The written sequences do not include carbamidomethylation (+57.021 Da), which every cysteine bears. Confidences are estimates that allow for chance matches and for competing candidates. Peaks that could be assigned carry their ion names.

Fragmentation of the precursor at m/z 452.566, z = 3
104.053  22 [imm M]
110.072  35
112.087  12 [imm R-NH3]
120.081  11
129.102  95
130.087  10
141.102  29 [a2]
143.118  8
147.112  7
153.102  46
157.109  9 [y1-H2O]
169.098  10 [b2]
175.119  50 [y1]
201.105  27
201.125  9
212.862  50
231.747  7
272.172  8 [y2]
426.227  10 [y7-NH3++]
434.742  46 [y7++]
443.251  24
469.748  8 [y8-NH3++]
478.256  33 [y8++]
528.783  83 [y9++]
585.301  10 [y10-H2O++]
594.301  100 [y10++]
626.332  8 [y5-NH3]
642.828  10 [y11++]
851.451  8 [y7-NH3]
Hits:
- APMTSPQSQRPR, probability 0.99
Mods: none
Elemental formula: C55H94N20O18S
Calculated mass: 1354.6776 Da
Bonds covered: 7 of 11
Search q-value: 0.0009
Taxon: Dreissena polymorpha

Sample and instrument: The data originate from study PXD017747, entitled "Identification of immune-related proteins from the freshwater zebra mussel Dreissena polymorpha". Sample: Dreissena polymorpha. Digestion was done with trypsin. The data come from Q Exactive HF.